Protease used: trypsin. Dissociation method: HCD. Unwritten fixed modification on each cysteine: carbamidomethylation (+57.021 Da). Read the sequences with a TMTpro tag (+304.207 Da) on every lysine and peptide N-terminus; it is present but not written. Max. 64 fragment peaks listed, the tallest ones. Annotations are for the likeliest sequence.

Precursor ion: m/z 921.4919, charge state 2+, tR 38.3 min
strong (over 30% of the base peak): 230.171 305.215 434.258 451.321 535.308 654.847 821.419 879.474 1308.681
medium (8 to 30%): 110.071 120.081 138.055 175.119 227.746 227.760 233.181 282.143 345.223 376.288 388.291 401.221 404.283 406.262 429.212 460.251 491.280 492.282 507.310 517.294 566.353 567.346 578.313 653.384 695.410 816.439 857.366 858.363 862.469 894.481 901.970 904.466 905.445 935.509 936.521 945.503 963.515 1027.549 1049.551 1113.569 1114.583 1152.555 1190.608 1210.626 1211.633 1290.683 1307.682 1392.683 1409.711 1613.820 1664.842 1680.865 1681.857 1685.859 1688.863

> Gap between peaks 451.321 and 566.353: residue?
Peak-to-peak difference 115.032; matches aspartate (D), residue mass 115.027.

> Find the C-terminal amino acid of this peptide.
Lysine [K].

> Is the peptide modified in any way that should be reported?
Negative.

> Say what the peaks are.
120.081 imm. F, 305.215 whole tag, 406.262 a1, 429.212 internal PPSF, 434.258 b1, 451.321 y1, 507.310 a2, 517.294 b2-18, 535.308 b2, 566.353 y2, 653.384 y3, 816.439 b5, 879.474 y5, 945.503 b6-18, 963.515 b6, 1113.569 y7, 1210.626 y8, 1211.633 y8 13C, 1307.682 y9

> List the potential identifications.
ETPPSFPESDK (confidence 99%)

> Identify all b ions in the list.
b1, b2, b5 and b6.

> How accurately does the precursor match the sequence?
Calculated m/z 921.4925 implies an error of -0.6 ppm.

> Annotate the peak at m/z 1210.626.
m/z 1210.626 = y8; the last 8 residues (PSFPESDK), charge 1+.